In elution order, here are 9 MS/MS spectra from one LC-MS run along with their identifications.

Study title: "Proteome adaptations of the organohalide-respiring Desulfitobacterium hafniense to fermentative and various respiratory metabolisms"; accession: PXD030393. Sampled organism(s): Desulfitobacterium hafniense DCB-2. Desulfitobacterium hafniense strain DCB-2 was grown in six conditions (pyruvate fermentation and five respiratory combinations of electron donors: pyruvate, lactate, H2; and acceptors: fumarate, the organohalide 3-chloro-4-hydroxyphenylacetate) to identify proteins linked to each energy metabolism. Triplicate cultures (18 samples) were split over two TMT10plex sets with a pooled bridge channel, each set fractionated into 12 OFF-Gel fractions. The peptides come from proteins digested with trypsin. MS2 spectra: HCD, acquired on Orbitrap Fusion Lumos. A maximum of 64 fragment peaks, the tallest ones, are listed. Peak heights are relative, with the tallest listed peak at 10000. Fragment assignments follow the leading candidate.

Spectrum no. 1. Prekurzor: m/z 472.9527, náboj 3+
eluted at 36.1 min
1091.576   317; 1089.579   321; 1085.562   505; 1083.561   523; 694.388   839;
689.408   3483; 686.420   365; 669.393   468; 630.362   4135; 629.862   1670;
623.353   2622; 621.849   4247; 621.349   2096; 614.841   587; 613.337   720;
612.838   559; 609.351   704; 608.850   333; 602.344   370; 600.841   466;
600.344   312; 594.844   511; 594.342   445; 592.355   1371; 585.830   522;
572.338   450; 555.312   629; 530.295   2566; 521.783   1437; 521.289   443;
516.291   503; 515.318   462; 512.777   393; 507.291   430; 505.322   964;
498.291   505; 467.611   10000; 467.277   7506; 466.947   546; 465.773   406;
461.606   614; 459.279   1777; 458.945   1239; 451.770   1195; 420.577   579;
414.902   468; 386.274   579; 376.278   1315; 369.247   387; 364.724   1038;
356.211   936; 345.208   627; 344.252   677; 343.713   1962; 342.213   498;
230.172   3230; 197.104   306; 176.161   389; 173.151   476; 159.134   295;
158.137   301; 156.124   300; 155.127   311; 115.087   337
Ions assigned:
- y1, 376.278
- y2, 505.322
- y3, 592.355
- y4, 689.408
- y4²⁺, 345.208
- y6²⁺, 451.770
- y7²⁺, 516.291
- b1, 386.274
- b2, 515.318
- b3, 572.338
- b4²⁺, 364.724
- b7²⁺, 521.289
- y7-H2O²⁺, 507.291
- b2-NH3, 498.291
- b3-NH3, 555.312
- b4-NH3²⁺, 356.211
- b7-NH3²⁺, 512.777
- precursor-H2O³⁺, 466.947
- precursor-NH3³⁺, 467.277
- whole tag, 230.172
- precursor-NH3³⁺ 13C, 467.611
Assignment: [TMT6plex]-REGRPSEK[TMT6plex] (prob. 0.99)
Molecular formula: C54[13C]8H107N17[15N]2O18
Error: +7.9 ppm
Explained intensity: 48%
Protein match: Polyribonucleotide nucleotidyltransferase (pnp, B8FR00)
Observed mass: 1415.836 Da

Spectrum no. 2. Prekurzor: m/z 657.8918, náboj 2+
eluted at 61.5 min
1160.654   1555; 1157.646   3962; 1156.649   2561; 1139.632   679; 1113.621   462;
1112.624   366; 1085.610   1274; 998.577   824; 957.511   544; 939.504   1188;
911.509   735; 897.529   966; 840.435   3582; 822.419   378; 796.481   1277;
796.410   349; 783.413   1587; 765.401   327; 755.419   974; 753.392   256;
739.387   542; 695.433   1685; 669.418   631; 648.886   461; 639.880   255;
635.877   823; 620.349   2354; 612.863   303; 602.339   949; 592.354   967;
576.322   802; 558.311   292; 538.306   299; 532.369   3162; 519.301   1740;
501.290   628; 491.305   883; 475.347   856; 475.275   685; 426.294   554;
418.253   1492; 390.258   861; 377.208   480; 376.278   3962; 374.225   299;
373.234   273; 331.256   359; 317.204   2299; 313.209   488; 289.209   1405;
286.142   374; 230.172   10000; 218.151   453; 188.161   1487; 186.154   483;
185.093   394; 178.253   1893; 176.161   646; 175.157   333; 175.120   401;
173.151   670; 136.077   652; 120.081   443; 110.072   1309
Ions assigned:
- y1, 376.278
- y2, 475.347
- y3, 532.369
- y4, 695.433
- y5, 796.481
- y6, 897.529
- y7, 998.577
- b1, 317.204
- b2, 418.253
- b3, 519.301
- b4, 620.349
- b5, 783.413
- b6, 840.435
- b7, 939.504
- b3-H2O, 501.290
- b4-H2O, 602.339
- b5-H2O, 765.401
- b6-H2O, 822.419
- a1, 289.209
- a2, 390.258
- a3, 491.305
- a4, 592.354
- a5, 755.419
- a7, 911.509
- precursor-H2O²⁺, 648.886
- immonium Y, 136.077
- whole tag, 230.172
Assignment: [TMT6plex]-STTTYGVK[TMT6plex] (prob. 0.99)
Molecular formula: C53[13C]8H101N11[15N]2O18
Error: +7.1 ppm
Explained intensity: 62%
Protein match: tRNA (guanine-N(1)-)-methyltransferase C-terminal domain-containing protein (Dhaf_3756, B8FRL2)
Observed mass: 1313.769 Da

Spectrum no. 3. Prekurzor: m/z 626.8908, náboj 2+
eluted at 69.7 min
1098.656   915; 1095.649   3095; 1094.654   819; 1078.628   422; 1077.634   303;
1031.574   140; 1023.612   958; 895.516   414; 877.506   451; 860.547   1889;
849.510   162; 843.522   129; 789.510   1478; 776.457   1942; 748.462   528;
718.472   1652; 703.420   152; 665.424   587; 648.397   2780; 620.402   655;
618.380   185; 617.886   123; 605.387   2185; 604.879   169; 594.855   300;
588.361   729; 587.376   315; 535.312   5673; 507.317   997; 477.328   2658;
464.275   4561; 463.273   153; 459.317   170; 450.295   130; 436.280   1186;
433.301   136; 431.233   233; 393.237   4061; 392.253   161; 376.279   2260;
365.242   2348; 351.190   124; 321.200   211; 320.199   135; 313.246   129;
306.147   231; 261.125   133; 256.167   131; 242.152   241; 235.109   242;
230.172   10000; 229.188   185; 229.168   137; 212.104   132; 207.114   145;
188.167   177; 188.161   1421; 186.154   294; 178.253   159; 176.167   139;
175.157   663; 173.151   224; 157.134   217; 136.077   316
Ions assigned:
- y1, 376.279
- y2, 477.328
- y3, 605.387
- y4, 718.472
- y5, 789.510
- y6, 860.547
- b1, 393.237
- b2, 464.275
- b3, 535.312
- b4, 648.397
- b5, 776.457
- b6, 877.506
- y2-H2O, 459.317
- y3-H2O, 587.376
- y3-NH3, 588.361
- y6-NH3, 843.522
- a1, 365.242
- a2, 436.280
- a3, 507.317
- a4, 620.402
- a5, 748.462
- a6, 849.510
- precursor-H2O²⁺, 617.886
- precursor-NH3²⁺, 618.380
- internal LQ, 242.152
- internal AAL, 256.167
- immonium Y, 136.077
- whole tag, 230.172
Assignment: [TMT6plex]-YAALQTK[TMT6plex] (prob. 0.99)
Molecular formula: C52[13C]8H99N11[15N]2O15
Error: +6.2 ppm
Explained intensity: 78%
Protein match: Uncharacterized protein (Dhaf_3640, B8FQX0)
Observed mass: 1251.767 Da

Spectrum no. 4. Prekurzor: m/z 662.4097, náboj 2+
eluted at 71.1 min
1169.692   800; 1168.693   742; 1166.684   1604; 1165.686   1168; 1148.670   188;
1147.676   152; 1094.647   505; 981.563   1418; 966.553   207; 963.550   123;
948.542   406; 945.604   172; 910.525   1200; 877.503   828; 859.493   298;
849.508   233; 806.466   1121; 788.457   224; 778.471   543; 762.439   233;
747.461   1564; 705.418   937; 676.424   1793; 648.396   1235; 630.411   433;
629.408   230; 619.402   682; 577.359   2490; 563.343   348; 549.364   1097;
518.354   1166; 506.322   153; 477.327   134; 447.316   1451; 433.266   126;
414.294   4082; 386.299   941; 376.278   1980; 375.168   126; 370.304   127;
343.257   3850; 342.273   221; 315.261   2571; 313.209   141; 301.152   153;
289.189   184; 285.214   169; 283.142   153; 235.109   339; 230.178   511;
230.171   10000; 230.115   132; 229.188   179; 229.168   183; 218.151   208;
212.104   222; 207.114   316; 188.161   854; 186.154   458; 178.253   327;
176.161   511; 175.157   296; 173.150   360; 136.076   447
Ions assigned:
- y1, 376.278
- y2, 447.316
- y3, 518.354
- y4, 619.402
- y5, 676.424
- y6, 747.461
- y7, 910.525
- y8, 981.563
- b1, 343.257
- b2, 414.294
- b3, 577.359
- b4, 648.396
- b5, 705.418
- b6, 806.466
- b7, 877.503
- b8, 948.542
- y8-H2O, 963.550
- b6-H2O, 788.457
- b7-H2O, 859.493
- a1, 315.261
- a2, 386.299
- a3, 549.364
- a6, 778.471
- a7, 849.508
- internal AY-CO, 207.114
- internal AGT-H2O, 212.104
- internal AGT, 230.115
- internal AY, 235.109
- internal AGTA, 301.152
- immonium Y, 136.076
- whole tag, 230.171
Assignment: [TMT6plex]-LAYAGTAAK[TMT6plex] (prob. 0.99)
Molecular formula: C55[13C]8H104N12[15N]2O16
Error: +6.4 ppm
Explained intensity: 78%
Protein match: Gamma-glutamyl phosphate reductase (proA, B8FUB6)
Observed mass: 1322.805 Da

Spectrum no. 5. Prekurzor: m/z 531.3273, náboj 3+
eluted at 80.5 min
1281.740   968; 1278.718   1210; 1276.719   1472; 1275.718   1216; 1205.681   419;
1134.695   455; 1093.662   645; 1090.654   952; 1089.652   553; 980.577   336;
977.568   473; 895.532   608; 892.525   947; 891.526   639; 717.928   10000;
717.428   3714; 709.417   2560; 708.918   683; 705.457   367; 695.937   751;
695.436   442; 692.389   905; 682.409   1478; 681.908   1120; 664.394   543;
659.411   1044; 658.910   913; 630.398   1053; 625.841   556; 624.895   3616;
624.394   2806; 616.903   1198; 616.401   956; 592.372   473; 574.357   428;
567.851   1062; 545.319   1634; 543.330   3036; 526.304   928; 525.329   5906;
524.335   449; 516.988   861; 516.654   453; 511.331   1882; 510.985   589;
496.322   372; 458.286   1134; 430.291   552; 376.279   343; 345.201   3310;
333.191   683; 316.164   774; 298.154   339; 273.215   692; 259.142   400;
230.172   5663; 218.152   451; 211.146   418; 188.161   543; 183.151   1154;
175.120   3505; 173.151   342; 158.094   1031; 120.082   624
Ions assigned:
- y1, 175.120
- y3, 333.191
- y5, 543.330
- y7²⁺, 524.335
- y8, 1134.695
- y8²⁺, 567.851
- y9²⁺, 624.394
- b1, 345.201
- b2, 458.286
- b3, 545.319
- b4, 692.389
- b5²⁺, 525.329
- b7²⁺, 630.398
- b8²⁺, 658.910
- y1-NH3, 158.094
- y2-NH3, 259.142
- y3-NH3, 316.164
- y5-NH3, 526.304
- a2, 430.291
- a4, 664.394
- internal SFK[TMT6plex]-H2O, 574.357
- internal SFK[TMT6plex], 592.372
- internal ISFK[TMT6plex], 705.457
- immonium F, 120.082
- whole tag, 230.172
- y9²⁺ 13C, 624.895
- b8²⁺ 13C, 659.411
Assignment: [TMT6plex]-DISFK[TMT6plex]PIGTR (prob. 0.99)
Molecular formula: C67[13C]8H124N16[15N]2O19
Error: +6.4 ppm
Explained intensity: 51%
Protein match: Cell divisionFtsK/SpoIIIE (Dhaf_2954, B8FYQ4)
Observed mass: 1590.960 Da

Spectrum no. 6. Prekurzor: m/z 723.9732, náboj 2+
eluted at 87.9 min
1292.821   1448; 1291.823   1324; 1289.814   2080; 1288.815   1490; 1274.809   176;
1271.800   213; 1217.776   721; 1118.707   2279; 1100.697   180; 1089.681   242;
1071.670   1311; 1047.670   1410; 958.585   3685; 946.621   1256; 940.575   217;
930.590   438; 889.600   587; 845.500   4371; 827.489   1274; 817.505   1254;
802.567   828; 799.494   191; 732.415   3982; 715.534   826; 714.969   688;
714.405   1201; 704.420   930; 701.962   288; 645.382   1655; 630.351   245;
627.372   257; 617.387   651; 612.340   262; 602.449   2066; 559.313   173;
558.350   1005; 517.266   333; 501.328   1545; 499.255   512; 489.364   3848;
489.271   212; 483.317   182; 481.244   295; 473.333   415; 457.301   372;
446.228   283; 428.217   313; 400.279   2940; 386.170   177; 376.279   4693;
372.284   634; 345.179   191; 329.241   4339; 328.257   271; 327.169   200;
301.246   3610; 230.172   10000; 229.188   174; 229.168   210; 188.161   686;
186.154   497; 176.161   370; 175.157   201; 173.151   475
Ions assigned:
- y1, 376.279
- y2, 489.364
- y3, 602.449
- y4, 715.534
- y5, 802.567
- y6, 889.600
- y7, 946.621
- y8, 1047.670
- y9, 1118.707
- b1, 329.241
- b2, 400.279
- b3, 501.328
- b4, 558.350
- b5, 645.382
- b6, 732.415
- b7, 845.500
- b8, 958.585
- b9, 1071.670
- y9-H2O, 1100.697
- b3-H2O, 483.317
- b5-H2O, 627.372
- b6-H2O, 714.405
- b7-H2O, 827.489
- b8-H2O, 940.575
- a1, 301.246
- a2, 372.284
- a3, 473.333
- a5, 617.387
- a6, 704.420
- a7, 817.505
- a8, 930.590
- precursor-H2O²⁺, 714.969
- internal GSSL, 345.179
- whole tag, 230.172
Assignment: [TMT6plex]-VATGSSLIIK[TMT6plex] (prob. 0.99)
Molecular formula: C60[13C]8H121N13[15N]2O18
Error: +6.6 ppm
Explained intensity: 82%
Protein match: Asparagine--tRNA ligase (asnS, Q24MK1)
Observed mass: 1445.932 Da

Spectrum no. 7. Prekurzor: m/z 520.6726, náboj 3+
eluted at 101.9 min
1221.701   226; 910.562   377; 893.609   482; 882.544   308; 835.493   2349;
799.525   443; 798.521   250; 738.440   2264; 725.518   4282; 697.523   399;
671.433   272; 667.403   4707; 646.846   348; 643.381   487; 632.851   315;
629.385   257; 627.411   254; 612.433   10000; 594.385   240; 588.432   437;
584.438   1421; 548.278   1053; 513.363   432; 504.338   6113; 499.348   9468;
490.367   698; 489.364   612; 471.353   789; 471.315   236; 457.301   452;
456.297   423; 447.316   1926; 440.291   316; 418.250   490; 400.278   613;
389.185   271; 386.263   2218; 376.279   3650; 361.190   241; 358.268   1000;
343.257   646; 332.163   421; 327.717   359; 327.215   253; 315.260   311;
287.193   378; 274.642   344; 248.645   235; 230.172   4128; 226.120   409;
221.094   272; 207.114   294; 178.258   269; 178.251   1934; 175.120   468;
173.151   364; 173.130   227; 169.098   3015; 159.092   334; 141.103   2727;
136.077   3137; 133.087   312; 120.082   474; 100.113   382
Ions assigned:
- y1, 376.279
- y2, 447.316
- y3, 504.338
- y4, 667.403
- y5, 738.440
- y6, 835.493
- y6²⁺, 418.250
- b1, 287.193
- b2, 386.263
- b3, 499.348
- b4, 612.433
- b5, 725.518
- b7, 893.609
- a2, 358.268
- a3, 471.353
- a4, 584.438
- a5, 697.523
- internal PA-CO, 141.103
- internal PA, 169.098
- internal YG, 221.094
- internal PAY, 332.163
- internal PAYG, 389.185
- immonium Y, 136.077
- whole tag, 230.172
Assignment: [TMT6plex]-GVLIIPAYGAK[TMT6plex] (prob. 0.99)
Molecular formula: C69[13C]8H128N14[15N]2O17
Error: +6.9 ppm
Explained intensity: 80%
Protein match: ATP-dependent DNA helicase replicase (Dhaf_2268, B8FST8)
Observed mass: 1558.996 Da

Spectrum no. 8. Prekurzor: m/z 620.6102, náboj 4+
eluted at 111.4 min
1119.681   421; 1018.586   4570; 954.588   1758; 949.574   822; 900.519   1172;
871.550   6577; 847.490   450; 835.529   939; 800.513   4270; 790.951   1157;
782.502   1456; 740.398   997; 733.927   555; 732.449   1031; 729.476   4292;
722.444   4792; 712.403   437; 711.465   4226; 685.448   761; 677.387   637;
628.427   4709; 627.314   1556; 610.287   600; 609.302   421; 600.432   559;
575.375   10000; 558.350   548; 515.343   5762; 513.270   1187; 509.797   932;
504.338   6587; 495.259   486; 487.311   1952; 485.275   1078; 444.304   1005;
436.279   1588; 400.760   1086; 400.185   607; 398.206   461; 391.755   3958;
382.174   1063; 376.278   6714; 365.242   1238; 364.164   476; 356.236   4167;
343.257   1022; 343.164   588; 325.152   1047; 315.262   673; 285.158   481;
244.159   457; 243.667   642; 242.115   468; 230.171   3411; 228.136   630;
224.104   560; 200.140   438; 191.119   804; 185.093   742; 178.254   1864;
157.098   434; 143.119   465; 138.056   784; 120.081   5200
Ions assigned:
- y1, 376.278
- y2, 504.338
- y3, 575.375
- y4, 722.444
- y5, 835.529
- y6, 949.574
- y8, 1119.681
- b1, 343.257
- b2, 444.304
- b3, 515.343
- b4, 628.427
- b5, 729.476
- b6, 800.513
- b7, 871.550
- b8, 1018.586
- y2-NH3, 487.311
- y2-NH3²⁺, 244.159
- y3-NH3, 558.350
- b5-H2O, 711.465
- b6-H2O, 782.502
- b8-CH4SO, 954.588
- a1, 315.262
- a4, 600.432
- internal PS-CO, 157.098
- internal PS, 185.093
- internal LN-CO, 200.140
- internal PSG-H2O, 224.104
- internal LN, 228.136
- internal PSG, 242.115
- internal GLN, 285.158
- internal PSGT, 343.164
- internal PSGTG, 400.185
- internal PSGTGL, 513.270
- immonium F, 120.081
- whole tag, 230.171
Assignment: [TMT6plex]-ITAITAAM[Oxidation]PSGTGLNLFAQK[TMT6plex] (prob. 0.99)
Molecular formula: C105[13C]8H189N25[15N]2O32S
Error: +7.9 ppm
Explained intensity: 74%
Protein match: 1-deoxy-D-xylulose-5-phosphate synthase (dxs, B8FQ45)
Observed mass: 2478.412 Da

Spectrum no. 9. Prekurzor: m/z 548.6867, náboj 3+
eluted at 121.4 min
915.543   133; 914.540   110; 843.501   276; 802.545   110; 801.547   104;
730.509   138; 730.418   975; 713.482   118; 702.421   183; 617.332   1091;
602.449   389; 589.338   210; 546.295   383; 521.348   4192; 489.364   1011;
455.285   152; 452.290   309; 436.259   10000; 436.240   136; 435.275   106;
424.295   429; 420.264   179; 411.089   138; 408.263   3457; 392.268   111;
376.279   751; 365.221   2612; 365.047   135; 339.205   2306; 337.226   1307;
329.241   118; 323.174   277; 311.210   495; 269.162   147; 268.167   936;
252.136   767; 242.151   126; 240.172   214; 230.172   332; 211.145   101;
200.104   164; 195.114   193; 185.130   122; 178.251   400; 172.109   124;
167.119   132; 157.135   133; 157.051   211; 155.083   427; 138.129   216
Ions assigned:
- y1, 376.279
- y2, 489.364
- y3, 602.449
- y4, 730.509
- y5, 801.547
- y9³⁺, 420.264
- b1, 329.241
- b3, 546.295
- b4, 617.332
- b5, 730.418
- b6, 843.501
- b7, 914.540
- y4-NH3, 713.482
- a4, 589.338
- a5, 702.421
- whole tag, 230.172
Assignment: [TMT6plex]-VGC[Carbamidomethyl]AILAQLLK[TMT6plex] (prob. 0.90)
Molecular formula: C69[13C]8H136N16[15N]2O18S
Error: +10.5 ppm
Explained intensity: 17%
Protein match: Peptidase M42 family protein (Dhaf_2767, B8FX72)
Observed mass: 1643.038 Da